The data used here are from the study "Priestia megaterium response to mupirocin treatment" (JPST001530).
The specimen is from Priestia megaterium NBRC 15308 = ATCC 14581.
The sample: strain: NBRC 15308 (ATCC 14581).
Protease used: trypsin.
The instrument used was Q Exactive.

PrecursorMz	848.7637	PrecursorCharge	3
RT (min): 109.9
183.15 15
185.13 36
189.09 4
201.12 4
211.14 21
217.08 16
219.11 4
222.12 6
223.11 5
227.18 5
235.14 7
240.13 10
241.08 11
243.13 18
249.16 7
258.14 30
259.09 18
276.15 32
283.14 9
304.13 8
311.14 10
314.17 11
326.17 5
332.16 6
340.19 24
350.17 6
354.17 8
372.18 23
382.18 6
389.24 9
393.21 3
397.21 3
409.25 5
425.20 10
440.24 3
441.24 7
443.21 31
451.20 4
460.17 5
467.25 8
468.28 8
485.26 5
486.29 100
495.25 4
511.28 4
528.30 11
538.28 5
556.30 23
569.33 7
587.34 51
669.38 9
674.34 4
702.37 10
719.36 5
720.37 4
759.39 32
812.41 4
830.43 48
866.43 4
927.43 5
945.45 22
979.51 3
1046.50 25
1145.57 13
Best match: ALEEIIYFASYVVTDAGDTPLEK [99%]
Chemical formula: C117H178N24O39
Theoretical neutral mass: 2543.2683 Da
Error: +0.4 ppm
Explained intensity: 87%
Bonds covered: 16 of 22
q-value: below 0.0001
Source protein: DNA-directed RNA polymerase subunit beta' (rpoC, A0A0B6AHY8)
Position in protein: 124-146
Protein's organism: Priestia megaterium
Measured neutral mass: 2543.269 Da
Order not fixed by the main ion series: A1-L2, Y7-F8, A9-V12, E22-K23
Labelled peaks: y2+ (276.15), y3+ (389.24), y4+ (486.29), y5+ (587.34), y6+ (702.37), y7+ (759.39), y8+ (830.43), y9+ (945.45), y10+ (1046.50), y11+ (1145.57), b2+ (185.13), b3+ (314.17), b4+ (443.21), b5+ (556.30), b6+ (669.38), b8+ (979.51), y2-H2O+ (258.14), y4-H2O+ (468.28), y5-H2O+ (569.33), y8-H2O+ (812.41), b4-H2O+ (425.20), b5-H2O+ (538.28), a5+ (528.30), internal-PL-CO (183.15), internal-TD-CO (189.09), internal-VT (201.12), internal-PL (211.14), internal-TD (217.08), internal-FA (219.11), internal-II (227.18), internal-EE-H2O (241.08), internal-LE (243.13), internal-EE (259.09), internal-YF-CO (283.14), internal-YF (311.14), internal-SYV-H2O (332.16), internal-PLE (340.19), internal-SYV (350.17), internal-LEE-H2O (354.17), internal-LEE (372.18), internal-YFA (382.18), internal-TPLE (441.24), internal-LEEI (485.26)